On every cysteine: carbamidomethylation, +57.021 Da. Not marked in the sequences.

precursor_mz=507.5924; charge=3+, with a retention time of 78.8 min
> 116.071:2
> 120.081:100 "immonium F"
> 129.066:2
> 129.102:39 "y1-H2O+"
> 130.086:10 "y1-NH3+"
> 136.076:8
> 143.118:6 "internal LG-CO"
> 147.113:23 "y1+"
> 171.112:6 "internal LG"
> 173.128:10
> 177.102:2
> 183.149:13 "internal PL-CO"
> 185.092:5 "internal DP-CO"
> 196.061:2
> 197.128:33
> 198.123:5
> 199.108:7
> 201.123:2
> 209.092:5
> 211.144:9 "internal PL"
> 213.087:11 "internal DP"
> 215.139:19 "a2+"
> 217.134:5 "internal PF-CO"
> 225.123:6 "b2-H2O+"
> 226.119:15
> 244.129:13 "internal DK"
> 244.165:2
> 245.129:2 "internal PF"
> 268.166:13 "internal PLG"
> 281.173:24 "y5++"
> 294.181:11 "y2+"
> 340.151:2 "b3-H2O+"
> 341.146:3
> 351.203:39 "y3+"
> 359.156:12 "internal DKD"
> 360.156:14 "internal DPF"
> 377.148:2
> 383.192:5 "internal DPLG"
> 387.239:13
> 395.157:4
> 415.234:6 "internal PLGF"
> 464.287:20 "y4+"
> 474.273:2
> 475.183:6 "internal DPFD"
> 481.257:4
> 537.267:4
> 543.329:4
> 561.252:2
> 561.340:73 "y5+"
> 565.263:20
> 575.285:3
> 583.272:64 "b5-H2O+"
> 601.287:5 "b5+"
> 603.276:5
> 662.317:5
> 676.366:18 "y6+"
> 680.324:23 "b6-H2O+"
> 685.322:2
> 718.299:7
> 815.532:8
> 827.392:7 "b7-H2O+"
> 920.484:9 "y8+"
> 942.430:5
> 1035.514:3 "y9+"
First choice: ELDKDPFDPLGFK 0.99
Precursor error: -0.3 ppm; Intensity explained: 76%; Cleavages seen: 8 of 12; Observed mass: 1519.755 Da

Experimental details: Material from Solanum lycopersicum was analysed. Conditions of this sample: strain: Micro-Tom; material: stamens from 10 mm floral buds. The protease used was trypsin. Recorded on Q Exactive.